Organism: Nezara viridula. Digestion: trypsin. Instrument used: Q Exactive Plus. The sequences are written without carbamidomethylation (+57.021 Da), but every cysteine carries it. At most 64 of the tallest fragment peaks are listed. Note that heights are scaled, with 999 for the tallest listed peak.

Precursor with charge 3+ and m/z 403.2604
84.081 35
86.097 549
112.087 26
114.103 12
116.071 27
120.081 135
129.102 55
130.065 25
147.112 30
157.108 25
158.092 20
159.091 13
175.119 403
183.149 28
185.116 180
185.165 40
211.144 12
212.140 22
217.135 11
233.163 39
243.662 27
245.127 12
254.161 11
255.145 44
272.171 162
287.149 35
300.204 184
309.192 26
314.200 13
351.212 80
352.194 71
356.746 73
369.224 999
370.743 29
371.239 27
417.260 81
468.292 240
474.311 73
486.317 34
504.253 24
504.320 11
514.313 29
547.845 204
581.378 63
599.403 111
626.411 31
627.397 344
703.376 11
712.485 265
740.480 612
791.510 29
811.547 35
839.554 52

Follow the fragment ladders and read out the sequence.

The precursor at m/z 403.2604 with charge 3+ has a neutral mass of 1206.759 Da.

y ions, from the C-terminus, starting at water plus a proton (19.018):
y1 175.119: +156.101 = R
y2 272.171: +97.052 = P
y3 369.224: +97.053 = P
y4 468.292: +99.068 = V
y5 581.378: +113.086 = L/I
y7 791.510: +210.132 = perhaps L/I + P (order unknown)
From the end of the y ladder to the whole peptide (MH+): 416.26 = residues left unassigned

The b series is read from the N-terminus and starts from a proton (1.007):
b? 417.260: +416.253 = residues left unassigned
b? 514.313: +97.053 = P
b? 627.397: +113.084 = L/I
b? 740.480: +113.083 = L/I
b? 839.554: +99.074 = V
From the last b ion up to MH+ less water: 350.20 = residues left unassigned

These singly charged ions give only part of the sequence: [gap 416.253]PLLVPPR. Any L could be I.

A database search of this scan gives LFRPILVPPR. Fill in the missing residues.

Gap 416.253 -> LFR (416.254)
Calculated mass 1206.760 Da; observed 1206.759 Da.

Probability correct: 99%
Annotation:
m/z 175.119: y1
m/z 272.171: y2
m/z 369.224: y3
m/z 185.116: y3^2
m/z 468.292: y4
m/z 581.378: y5
m/z 791.510: y7
m/z 474.311: y8^2
m/z 547.845: y9^2
m/z 417.260: b3
m/z 514.313: b4
m/z 627.397: b5
m/z 314.200: b5^2
m/z 740.480: b6
m/z 370.743: b6^2
m/z 839.554: b7
m/z 157.108: y1-H2O
m/z 158.092: y1-NH3
m/z 254.161: y2-H2O
m/z 255.145: y2-NH3
m/z 351.212: y3-H2O
m/z 352.194: y3-NH3
m/z 233.163: a2
m/z 486.317: a4
m/z 599.403: a5
m/z 712.485: a6
m/z 183.149: PI-CO internal
m/z 211.144: PI internal
m/z 86.097: imm L/I
m/z 112.087: imm R-NH3
m/z 120.081: imm F